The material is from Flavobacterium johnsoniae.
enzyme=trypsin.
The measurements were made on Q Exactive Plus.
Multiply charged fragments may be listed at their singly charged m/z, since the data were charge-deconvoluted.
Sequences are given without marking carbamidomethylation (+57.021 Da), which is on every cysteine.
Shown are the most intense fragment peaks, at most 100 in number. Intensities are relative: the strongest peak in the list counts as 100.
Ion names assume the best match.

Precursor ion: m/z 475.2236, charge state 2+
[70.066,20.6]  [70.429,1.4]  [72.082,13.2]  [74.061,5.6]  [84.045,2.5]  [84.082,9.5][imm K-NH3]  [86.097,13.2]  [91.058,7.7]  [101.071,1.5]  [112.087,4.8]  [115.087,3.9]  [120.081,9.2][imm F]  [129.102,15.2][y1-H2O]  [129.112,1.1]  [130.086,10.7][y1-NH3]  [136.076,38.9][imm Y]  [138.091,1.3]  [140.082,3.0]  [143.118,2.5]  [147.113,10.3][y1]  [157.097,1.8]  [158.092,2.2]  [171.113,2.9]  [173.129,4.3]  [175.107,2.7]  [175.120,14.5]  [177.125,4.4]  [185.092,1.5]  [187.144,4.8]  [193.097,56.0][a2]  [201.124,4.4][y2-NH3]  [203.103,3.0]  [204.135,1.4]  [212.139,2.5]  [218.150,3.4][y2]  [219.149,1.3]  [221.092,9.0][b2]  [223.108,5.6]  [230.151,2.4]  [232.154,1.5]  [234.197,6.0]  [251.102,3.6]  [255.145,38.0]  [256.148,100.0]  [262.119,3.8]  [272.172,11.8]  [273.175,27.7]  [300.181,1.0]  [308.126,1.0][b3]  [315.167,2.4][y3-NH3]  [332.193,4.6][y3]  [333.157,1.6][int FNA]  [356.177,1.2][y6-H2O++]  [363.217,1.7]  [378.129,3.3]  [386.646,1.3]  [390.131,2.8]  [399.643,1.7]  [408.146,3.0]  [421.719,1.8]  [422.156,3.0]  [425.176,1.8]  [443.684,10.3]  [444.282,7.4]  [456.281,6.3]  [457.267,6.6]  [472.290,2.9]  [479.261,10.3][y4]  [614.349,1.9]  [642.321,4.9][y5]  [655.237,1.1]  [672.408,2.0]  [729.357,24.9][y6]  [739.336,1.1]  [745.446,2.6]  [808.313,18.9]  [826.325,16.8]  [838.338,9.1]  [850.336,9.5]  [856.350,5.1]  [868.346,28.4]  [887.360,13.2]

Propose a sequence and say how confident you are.
GYSYFNAK, probability 0.99

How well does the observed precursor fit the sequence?
Error in ppm: -1.6 (calculated m/z 475.2243).

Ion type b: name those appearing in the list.
b2 and b3.

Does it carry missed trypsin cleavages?
No missed sites.

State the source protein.
Ancillary SecYEG translocon subunit/Cell division coordinator CpoB TPR domain-containing protein (BKM63_12280, A0A1J7BRK3), residues 147 to 154; number of other genes with the same peptide: 1.